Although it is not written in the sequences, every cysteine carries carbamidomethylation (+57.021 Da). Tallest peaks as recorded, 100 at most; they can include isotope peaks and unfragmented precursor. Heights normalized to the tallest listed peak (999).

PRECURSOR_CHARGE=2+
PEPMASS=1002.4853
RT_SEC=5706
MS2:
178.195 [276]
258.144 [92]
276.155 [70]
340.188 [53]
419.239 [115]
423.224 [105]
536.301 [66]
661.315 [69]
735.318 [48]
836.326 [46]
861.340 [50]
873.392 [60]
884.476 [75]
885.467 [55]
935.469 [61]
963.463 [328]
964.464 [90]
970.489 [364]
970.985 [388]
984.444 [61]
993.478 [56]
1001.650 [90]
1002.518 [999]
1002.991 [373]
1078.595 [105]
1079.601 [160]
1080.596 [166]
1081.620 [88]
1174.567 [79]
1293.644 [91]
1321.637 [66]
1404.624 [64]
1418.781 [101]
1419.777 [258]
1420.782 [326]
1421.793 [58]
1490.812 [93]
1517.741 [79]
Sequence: YVRPGGGFEPNFM(+15.99)LFEK
Assignment confidence: probable
Modifications: oxidation on M13 | Formula: C94H134N22O25S | Mass error: -2.5 ppm | Bond coverage: 7 of 16 | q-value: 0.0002 | From protein: Glutathione peroxidase 1 (GPX1, P07203) | Neutral mass: 2002.956 Da
Matched peaks:
  970.985 precursor-CH4SO^2+ 13C
  970.489 precursor-CH4SO^2+
  963.463 b9
  419.239 b3
  423.224 y3
  258.144 y2-H2O
  964.464 b9 13C
  1174.567 b11
  1517.741 b14-CH4SO
  276.155 y2
  661.315 b12^2+
  536.301 y4
  1321.637 b12
  935.469 a9
  993.478 precursor-H2O^2+

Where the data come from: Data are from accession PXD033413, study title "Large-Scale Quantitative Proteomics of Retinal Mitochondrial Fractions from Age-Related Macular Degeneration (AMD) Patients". organism=Homo sapiens. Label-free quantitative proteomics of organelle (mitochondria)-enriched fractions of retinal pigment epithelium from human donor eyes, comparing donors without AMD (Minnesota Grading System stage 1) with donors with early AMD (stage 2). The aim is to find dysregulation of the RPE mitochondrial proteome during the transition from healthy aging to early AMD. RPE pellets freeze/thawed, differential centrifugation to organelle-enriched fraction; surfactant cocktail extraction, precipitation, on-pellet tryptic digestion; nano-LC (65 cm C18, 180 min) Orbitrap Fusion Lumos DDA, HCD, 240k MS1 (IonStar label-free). Experimental condition: material: retinal pigment epithelium, organelle-enriched fraction; clinical group: early AMD (Minnesota Grading System stage 2). Proteins were digested with trypsin. Data acquired on Orbitrap Fusion Lumos.